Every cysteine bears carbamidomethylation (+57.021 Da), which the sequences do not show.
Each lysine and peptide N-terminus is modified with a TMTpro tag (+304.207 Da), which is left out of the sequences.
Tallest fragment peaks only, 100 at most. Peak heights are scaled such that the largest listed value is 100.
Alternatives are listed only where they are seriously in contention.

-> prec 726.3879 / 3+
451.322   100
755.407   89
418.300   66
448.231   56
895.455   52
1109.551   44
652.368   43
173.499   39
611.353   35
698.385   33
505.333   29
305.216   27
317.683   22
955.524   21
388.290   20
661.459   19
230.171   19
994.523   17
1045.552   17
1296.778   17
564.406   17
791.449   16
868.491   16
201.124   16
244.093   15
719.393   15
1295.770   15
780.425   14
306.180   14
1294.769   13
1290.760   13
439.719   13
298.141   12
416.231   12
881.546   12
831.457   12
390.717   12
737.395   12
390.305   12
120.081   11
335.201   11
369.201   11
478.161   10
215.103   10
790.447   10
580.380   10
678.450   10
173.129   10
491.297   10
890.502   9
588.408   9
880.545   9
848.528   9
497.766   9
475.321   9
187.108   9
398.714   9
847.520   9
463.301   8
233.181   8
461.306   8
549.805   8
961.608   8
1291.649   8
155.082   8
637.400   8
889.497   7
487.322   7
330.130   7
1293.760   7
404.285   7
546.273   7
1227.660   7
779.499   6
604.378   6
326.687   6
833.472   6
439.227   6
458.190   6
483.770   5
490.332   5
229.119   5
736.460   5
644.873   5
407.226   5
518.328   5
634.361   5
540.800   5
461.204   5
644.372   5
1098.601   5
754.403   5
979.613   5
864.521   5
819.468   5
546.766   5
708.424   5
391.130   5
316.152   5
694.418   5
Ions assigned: y_1 451.322 | y_2 611.353 | y_2(2+) 306.180 | y_3 698.385 | y_4 755.407 | y_5 868.491 | y_6 955.524 | b_1 418.300 | b_2 505.333 | b_3 652.368 | b_4 780.425 | b_5 895.455 | b_6 994.523 | b_7 1109.551 | y_4-H2O 737.395 | y_4-H2O(2+) 369.201 | b_2-H2O 487.322 | b_3-H2O 634.361 | b_5-CH4SO 831.457 | b_7-CH4SO 1045.552 | b_9-H2O 1291.649 | a_1 390.305 | LS-CO internal 173.129 | DV-CO internal 187.108 | LS internal 201.124 | DV internal 215.103 | DL internal 229.119 | QD internal 244.093 | DLS-H2O internal 298.141 | DLS internal 316.152 | DVD internal 330.130 | M[Oxidation]QD internal 391.130 | QDVD internal 458.190 | SM[Oxidation]QD internal 478.161 | whole tag 305.216
Proposed peptides: {"ISM[Oxidation]QDVDLSLGSCK": 0.99}
Monoisotopic mass: 2176.1365 Da
Mass error: +2.5 ppm
Bonds covered: 13 of 13
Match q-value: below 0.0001
Precursor neutral mass: 2176.142 Da
Order taken from the database: none

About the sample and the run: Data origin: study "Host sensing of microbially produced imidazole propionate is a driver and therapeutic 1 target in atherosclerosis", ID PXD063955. Species: Mus musculus. The peptides result from digestion with trypsin. Peptides were fragmented with HCD and the spectra were recorded on Orbitrap Fusion.